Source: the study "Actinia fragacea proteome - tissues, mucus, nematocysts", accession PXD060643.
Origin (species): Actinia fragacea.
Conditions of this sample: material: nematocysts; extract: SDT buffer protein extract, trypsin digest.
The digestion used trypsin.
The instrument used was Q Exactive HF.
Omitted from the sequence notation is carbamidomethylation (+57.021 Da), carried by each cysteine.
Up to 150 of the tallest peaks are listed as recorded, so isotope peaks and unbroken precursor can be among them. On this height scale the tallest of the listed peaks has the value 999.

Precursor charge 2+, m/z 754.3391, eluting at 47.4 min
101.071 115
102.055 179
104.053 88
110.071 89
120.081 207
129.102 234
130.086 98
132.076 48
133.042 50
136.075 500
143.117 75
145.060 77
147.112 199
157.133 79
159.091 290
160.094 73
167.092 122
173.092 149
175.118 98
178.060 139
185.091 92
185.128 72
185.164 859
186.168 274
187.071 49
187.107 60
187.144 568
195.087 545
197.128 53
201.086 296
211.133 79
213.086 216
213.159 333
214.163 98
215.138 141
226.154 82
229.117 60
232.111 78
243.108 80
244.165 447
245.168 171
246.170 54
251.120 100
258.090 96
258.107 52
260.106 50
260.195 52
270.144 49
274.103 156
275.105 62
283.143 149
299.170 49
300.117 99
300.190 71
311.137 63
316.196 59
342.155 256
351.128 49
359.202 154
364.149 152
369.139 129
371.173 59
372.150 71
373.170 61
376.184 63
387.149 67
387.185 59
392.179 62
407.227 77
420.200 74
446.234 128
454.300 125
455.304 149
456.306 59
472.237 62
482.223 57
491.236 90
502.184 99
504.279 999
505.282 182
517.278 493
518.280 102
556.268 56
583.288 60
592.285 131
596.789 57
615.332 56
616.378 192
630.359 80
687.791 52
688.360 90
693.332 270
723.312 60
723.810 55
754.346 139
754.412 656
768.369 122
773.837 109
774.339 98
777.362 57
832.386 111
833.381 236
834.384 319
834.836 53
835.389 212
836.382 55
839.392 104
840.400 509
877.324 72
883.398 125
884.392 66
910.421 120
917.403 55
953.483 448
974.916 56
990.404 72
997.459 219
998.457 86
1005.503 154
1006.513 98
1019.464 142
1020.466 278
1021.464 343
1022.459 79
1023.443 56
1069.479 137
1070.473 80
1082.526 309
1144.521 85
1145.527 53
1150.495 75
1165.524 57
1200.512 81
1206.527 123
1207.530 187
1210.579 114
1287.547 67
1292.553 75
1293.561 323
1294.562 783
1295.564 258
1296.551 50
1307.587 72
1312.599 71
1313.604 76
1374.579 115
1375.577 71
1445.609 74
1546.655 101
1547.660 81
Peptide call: AEYFSAGYDPPYK
Confidence: strong
Competing matches: AEYFSAGYDPYPK (very weak)
Calculated monoisotopic mass: 1506.6667 Da
Precursor error: -2.0 ppm
Bond coverage: 8 of 12
Protein: Heme-binding protein 1 (LOC116293997, A0A6P8HXH4)
Neutral mass: 1506.664 Da
Assigned peaks, assuming the first:
mz,ion
102.055,imm(E)
120.081,imm(F)
129.102,y1-H2O
130.086,y1-NH3
136.075,imm(Y)
147.112,y1
173.092,a2
201.086,b2
364.149,b3
407.227,y3
420.200,y7²⁺
504.279,y4
505.282,y4 13C
839.392,y7
910.421,y8
997.459,y9
998.457,y9 13C
1144.521,y10
1145.527,y10 13C
1307.587,y11
Probably mixed in: LANQELFTTAGGMR, charge 2, m/z 754.88; its peaks: y1 175.118, b2 185.128, b3 299.170, y5 491.236, b5 556.268, y6 592.285, y7 693.332, y8 840.400, y9 953.483, y10 1082.526, y11 1210.579